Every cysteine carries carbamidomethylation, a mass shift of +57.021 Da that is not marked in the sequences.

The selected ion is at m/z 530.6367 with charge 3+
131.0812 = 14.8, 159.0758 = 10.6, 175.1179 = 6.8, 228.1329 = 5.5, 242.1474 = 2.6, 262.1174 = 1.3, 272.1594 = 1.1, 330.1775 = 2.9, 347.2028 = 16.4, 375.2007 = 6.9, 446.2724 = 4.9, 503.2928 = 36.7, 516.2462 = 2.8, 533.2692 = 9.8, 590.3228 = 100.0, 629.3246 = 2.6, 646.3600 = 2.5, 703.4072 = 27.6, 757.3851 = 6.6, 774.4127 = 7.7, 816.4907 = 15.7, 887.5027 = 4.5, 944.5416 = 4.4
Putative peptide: SALNFLQLLSGVATR (confidence 99%)
Formula: C71H120N20O21; Precursor error: -3.4 ppm; Matched intensity: 100%; Bond coverage: 11 of 14; Source protein: Probable nicotinate-nucleotide pyrophosphorylase [carboxylating] (nadC, Q88PR1); Protein positions: 104-118; Observed mass: 1588.888 Da; Residues the ladder does not order: S1-A2, N4-F5, A13-T14
Identified fragments: 590.3228 y6 | 503.2928 y5 | 703.4072 y7 | 347.2028 y3 | 816.4907 y8 | 131.0812 a2 | 159.0758 b2 | 533.2692 b5 | 774.4127 b7 | 375.2007 internal-LNF | 175.1179 y1 | 757.3851 b7-NH3 | 228.1329 internal-LN | 446.2724 y4 | 887.5027 b8 | 944.5416 y9 | 330.1775 y3-NH3 | 516.2462 b5-NH3 | 629.3246 b6-NH3 | 242.1474 internal-LQ | 646.3600 b6 | 262.1174 internal-NF | 272.1594 b3

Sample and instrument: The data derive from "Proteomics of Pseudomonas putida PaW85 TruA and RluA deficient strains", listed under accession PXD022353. Source species: Pseudomonas putida KT2440. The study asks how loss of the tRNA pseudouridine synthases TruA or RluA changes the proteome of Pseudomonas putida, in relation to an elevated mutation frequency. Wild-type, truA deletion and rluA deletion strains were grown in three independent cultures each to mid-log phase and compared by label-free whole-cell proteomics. Conditions of this sample: strain: PaW85 (KT2440 isogenic); material: whole cells; genotype: wild type; medium: M9 glucose + casamino acids; time: mid-log phase. Proteolysis was carried out with trypsin. Tandem mass spectra were obtained on LTQ Orbitrap XL.